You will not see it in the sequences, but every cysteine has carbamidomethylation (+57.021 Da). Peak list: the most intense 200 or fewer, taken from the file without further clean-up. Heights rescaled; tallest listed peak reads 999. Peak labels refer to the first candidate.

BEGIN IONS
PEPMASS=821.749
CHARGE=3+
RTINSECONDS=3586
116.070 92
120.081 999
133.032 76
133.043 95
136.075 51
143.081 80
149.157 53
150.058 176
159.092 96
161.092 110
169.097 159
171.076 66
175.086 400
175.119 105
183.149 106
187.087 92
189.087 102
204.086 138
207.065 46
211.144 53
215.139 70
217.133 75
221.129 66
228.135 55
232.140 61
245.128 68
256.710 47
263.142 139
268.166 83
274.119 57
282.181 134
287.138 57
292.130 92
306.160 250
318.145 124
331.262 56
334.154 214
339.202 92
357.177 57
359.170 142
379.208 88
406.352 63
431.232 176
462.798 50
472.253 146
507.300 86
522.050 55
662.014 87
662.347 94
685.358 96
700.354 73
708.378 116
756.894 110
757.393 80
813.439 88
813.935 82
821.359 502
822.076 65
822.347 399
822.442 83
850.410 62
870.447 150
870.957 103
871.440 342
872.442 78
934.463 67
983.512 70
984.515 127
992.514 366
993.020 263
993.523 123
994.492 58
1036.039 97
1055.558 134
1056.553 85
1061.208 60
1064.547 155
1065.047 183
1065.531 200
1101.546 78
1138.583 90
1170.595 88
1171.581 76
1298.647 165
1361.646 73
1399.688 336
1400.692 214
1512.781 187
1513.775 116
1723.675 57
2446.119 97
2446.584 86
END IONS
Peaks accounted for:
120.081 immonium F
136.075 immonium Y
161.092 a2
171.076 b2-H2O
175.119 y1
189.087 b2
215.139 LT internal
217.133 PF-CO internal
228.135 NL internal
232.140 y2
245.128 PF internal
274.119 FGS-H2O internal
292.130 FGS internal
318.145 b3-H2O
359.170 PFN internal
379.208 y3
472.253 PFNL internal
507.300 y4
700.354 y12^2+
708.378 y6
756.894 y13^2+
757.393 y13^2+ 13C
813.439 y14^2+
813.935 y14^2+ 13C
870.447 y15^2+
871.440 y7
872.442 y7 13C
983.512 y17-H2O^2+
984.515 y8
992.514 y17^2+
993.020 y17^2+ 13C
993.523 y17^2+ 13C2
1036.039 y18^2+
1055.558 y9
1056.553 y9 13C
1064.547 b10
1170.595 y10
1298.647 y11
1399.688 y12
1400.692 y12 13C
1512.781 y13
1513.775 y13 13C
Candidates: {"STFGSPFNLLTQDAIYSNKFGR": 0.99}
Modifications: none
Formula: C112H167N29O34
Matched intensity: 51%
Bonds covered: 17 of 21
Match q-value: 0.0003
Observed mass: 2462.225 Da
Order not shown by the fragments: S1-T2, F3-G4, P6-F7, S17-N18

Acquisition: Proteolysis: trypsin. Fragment spectra were generated by HCD and measured on Orbitrap Exploris 480.